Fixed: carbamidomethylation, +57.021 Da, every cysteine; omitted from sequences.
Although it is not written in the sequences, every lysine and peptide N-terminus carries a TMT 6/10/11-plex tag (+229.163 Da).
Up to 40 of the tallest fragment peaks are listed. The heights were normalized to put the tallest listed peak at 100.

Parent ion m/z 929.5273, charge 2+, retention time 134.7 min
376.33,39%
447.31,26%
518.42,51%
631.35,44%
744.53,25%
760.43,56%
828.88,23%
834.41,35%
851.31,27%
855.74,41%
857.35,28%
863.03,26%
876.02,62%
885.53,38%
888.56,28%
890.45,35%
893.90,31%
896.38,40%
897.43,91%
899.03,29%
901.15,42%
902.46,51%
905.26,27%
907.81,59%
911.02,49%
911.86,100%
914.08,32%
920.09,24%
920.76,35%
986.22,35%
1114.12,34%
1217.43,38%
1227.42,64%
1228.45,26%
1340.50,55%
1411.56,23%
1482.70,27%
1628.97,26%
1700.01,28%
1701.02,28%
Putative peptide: PQWSEEQLIAAK
Probability: 0.99
Molecular formula: C79[13C]8H138N18[15N]2O24; Theoretical neutral mass: 1857.0402 Da; Precursor mass error: -0.1 ppm; Intensity explained: 35%; Bonds covered: 8 of 11; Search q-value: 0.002; Neutral mass: 1857.040 Da
Matched peaks:
376.33,39% <y1>
447.31,26% <y2>
518.42,51% <y3>
631.35,44% <y4>
744.53,25% <y5>
760.43,56% <unassigned>
828.88,23% <unassigned>
834.41,35% <unassigned>
851.31,27% <unassigned>
855.74,41% <unassigned>
857.35,28% <b5>
863.03,26% <unassigned>
876.02,62% <unassigned>
885.53,38% <unassigned>
888.56,28% <unassigned>
890.45,35% <unassigned>
893.90,31% <unassigned>
896.38,40% <unassigned>
897.43,91% <unassigned>
899.03,29% <unassigned>
901.15,42% <unassigned>
902.46,51% <unassigned>
905.26,27% <unassigned>
907.81,59% <unassigned>
911.02,49% <unassigned>
911.86,100% <unassigned>
914.08,32% <unassigned>
920.09,24% <unassigned>
920.76,35% <precursor-H2O(2+)>
986.22,35% <b6>
1114.12,34% <b7>
1217.43,38% <y9>
1227.42,64% <b8>
1228.45,26% <b8 13C>
1340.50,55% <b9>
1411.56,23% <b10>
1482.70,27% <b11>
1628.97,26% <unassigned>
1700.01,28% <unassigned>
1701.02,28% <unassigned>

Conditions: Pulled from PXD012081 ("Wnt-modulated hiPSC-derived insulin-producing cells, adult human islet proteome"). Sample organism: Homo sapiens. The sample: run type: fraction series; material: hiPSC-derived pancreatic endocrine cells and adult pancreatic islets (mixed in TMT pool); extract: basic pH reversed-phase peptide fraction. The digest was prepared with trypsin. Instrument: Orbitrap Fusion (fragmentation by CID). Fragment masses are of low resolution, good to about 0.5 m/z.